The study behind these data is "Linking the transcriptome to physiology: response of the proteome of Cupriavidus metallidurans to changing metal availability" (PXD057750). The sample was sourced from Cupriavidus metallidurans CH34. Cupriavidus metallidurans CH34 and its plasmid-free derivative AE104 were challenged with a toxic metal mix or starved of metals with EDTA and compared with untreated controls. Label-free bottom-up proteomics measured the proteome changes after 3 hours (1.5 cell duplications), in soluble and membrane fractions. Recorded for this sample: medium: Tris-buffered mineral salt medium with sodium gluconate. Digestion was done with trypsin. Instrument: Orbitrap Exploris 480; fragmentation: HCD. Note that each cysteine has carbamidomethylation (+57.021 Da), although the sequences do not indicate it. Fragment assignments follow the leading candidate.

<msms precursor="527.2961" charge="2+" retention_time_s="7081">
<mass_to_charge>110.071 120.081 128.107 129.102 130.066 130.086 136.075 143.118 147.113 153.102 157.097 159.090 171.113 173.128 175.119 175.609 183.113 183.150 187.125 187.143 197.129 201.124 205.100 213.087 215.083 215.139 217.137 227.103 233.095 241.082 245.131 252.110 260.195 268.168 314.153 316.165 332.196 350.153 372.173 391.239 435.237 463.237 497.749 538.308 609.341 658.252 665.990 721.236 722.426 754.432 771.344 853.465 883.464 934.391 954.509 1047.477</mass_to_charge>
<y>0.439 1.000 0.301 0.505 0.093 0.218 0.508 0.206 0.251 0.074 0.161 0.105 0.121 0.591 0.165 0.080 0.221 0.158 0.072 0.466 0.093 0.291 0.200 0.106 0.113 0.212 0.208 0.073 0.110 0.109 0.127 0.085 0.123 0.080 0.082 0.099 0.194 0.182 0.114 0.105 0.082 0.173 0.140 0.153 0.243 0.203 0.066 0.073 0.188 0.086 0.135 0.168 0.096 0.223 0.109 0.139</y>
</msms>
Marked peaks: 120.081: F immonium, 129.102: y1-H2O+, 130.086: y1-NH3+, 147.113: y1+, 173.128: a2+, 183.113: b2-H2O+, 201.124: b2+, 260.195: y2+, 314.153: b3-H2O+, 332.196: int(LAF), 350.153: int(AFM), 391.239: y3+, 463.237: int(MLAF), 538.308: y4+, 609.341: y5+, 722.426: y6+, 853.465: y7+, 954.509: y8+
Sequence: VTMLAFMIK
Match confidence: very strong, 99%
Molecular formula: C49H84N10O11S2 | Calculated mass: 1052.5762 Da | Mass error: +1.3 ppm | Share of listed intensity explained: 45% | Protein: Acetyltransferase component of pyruvate dehydrogenase complex (aceF, Q1LP43)